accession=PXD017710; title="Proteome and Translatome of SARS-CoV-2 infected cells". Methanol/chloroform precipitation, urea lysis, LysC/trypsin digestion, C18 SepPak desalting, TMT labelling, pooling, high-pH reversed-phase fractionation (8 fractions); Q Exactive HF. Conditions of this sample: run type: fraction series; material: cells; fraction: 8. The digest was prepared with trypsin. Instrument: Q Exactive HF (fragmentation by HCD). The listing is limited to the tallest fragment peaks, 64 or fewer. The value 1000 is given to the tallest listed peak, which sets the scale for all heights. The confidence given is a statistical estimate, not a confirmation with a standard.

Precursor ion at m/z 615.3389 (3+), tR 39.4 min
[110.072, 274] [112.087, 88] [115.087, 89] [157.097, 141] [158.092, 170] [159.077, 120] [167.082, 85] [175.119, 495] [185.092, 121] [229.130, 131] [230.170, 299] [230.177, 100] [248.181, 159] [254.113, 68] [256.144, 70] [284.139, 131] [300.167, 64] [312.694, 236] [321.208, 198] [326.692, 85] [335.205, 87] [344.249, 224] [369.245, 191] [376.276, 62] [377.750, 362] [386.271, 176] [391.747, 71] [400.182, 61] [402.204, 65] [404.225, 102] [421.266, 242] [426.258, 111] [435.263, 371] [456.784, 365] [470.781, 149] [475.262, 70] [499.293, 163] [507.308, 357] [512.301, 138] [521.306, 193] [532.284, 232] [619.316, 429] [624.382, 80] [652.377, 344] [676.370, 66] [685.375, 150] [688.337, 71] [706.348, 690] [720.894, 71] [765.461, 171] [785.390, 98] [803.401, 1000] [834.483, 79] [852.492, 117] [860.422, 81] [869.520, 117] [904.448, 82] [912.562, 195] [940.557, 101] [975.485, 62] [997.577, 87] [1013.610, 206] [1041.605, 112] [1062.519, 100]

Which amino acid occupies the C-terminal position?
It is arginine (R).

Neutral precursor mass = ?
It is 1842.995 Da, since (m/z − 1.00728) × 3 gives that value.

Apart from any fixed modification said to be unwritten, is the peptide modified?
Yes, it bears a TMT 6/10/11-plex tag on the N-terminus.

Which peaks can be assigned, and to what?
175.12 [y1] | 404.23 [y4] | 475.26 [y5] | 532.28 [y6] | 619.32 [y7] | 706.35 [y8] | 803.40 [y9] | 402.20 [y9++] | 904.45 [y10] | 975.49 [y11] | 1062.52 [y12] | 386.27 [b1] | 335.21 [b3++] | 391.75 [b4++] | 869.52 [b5] | 435.26 [b5++] | 940.56 [b6] | 470.78 [b6++] | 1041.61 [b7] | 521.31 [b7++] | 685.38 [b11++] | 720.89 [b12++] | 158.09 [y1-NH3] | 229.13 [y2-NH3] | 300.17 [y3-NH3] | 688.34 [y8-H2O] | 785.39 [y9-H2O] | 652.38 [b3-NH3] | 326.69 [b3-NH3++] | 765.46 [b4-NH3] | 852.49 [b5-NH3] | 426.26 [b5-H2O++] | 512.30 [b7-H2O++] | 676.37 [b11-H2O++] | 912.56 [a6] | 1013.61 [a7] | 157.10 [internal-PS-CO] | 159.08 [internal-SA] | 167.08 [internal-PS-H2O] | 185.09 [internal-PS] | 256.14 [internal-PW-CO] | 284.14 [internal-PW] | 400.18 [internal-PSSGA] | 112.09 [R-NH3 immonium] | 230.17 [cleaved tag]

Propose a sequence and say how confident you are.
[TMT6plex]-RPWLSATPSSGASAAR, near certain, 99%